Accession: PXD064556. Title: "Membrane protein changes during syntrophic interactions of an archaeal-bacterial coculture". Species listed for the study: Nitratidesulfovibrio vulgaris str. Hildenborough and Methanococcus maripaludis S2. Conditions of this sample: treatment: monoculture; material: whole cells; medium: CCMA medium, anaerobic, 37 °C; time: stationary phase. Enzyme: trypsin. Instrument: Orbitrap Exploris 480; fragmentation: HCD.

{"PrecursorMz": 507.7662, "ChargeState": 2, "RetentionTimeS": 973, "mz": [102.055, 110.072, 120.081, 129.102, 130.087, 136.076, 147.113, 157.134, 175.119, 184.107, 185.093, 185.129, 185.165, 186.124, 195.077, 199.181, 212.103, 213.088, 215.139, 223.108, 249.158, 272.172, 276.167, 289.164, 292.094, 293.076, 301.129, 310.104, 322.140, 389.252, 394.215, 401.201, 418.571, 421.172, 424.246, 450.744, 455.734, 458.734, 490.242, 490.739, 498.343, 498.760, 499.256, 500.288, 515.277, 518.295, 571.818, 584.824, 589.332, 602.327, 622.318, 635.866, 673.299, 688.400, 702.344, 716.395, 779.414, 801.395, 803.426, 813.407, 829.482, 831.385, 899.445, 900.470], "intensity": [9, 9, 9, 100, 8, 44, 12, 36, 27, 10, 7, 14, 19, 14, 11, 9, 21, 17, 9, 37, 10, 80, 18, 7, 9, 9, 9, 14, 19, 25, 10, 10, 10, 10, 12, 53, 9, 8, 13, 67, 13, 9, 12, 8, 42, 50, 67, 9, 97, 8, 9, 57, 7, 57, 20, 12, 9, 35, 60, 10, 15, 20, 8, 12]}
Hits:
* NPDVAEITR 99%
PTMs: none
Molecular formula: C42H71N13O16
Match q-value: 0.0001
Source protein: Argininosuccinate lyase (argH, O74026)
Residues: 285-293
Taxon: Methanococcus maripaludis
Observed mass: 1013.518 Da
Ions assigned: 175.119 -> y1; 276.167 -> y2; 389.252 -> y3; 518.295 -> y4; 589.332 -> y5; 688.400 -> y6; 803.426 -> y7; 450.744 -> y8 2+; 212.103 -> b2; 500.288 -> y4-H2O; 195.077 -> b2-NH3; 310.104 -> b3-NH3; 184.107 -> a2; 498.760 -> parent-H2O 2+; 499.256 -> parent-NH3 2+; 102.055 -> imm E